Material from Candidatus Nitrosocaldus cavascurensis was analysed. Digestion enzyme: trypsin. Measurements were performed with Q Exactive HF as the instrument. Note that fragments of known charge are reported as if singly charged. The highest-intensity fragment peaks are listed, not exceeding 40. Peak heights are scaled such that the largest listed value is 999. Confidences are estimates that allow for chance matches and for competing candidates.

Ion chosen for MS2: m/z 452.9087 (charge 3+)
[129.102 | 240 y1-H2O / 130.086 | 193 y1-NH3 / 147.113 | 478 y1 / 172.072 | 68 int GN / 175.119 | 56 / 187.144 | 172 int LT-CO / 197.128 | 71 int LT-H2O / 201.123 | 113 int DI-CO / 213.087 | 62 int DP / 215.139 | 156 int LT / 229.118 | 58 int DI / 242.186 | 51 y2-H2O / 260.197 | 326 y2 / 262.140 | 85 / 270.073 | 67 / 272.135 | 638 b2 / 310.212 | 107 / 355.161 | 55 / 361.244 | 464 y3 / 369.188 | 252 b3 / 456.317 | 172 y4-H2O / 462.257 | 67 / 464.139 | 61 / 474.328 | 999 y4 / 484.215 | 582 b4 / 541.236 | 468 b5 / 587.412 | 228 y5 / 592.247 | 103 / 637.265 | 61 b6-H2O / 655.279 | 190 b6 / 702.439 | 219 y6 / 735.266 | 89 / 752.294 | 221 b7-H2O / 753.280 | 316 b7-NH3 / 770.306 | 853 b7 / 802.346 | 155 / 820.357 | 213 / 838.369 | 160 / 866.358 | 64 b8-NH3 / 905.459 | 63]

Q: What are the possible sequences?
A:
* RDPDGNDILTIK, probability 0.99

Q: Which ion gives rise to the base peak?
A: m/z 474.328 is labelled y4, which refers to the last 4 residues (LTIK), charge 1+.

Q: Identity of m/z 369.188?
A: m/z 369.188 represents b3, namely the first 3 residues (RDP), charge 1+.

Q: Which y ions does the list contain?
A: y1, y2, y3, y4, y5 and y6.

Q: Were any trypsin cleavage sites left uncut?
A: 1 skipped, after R1.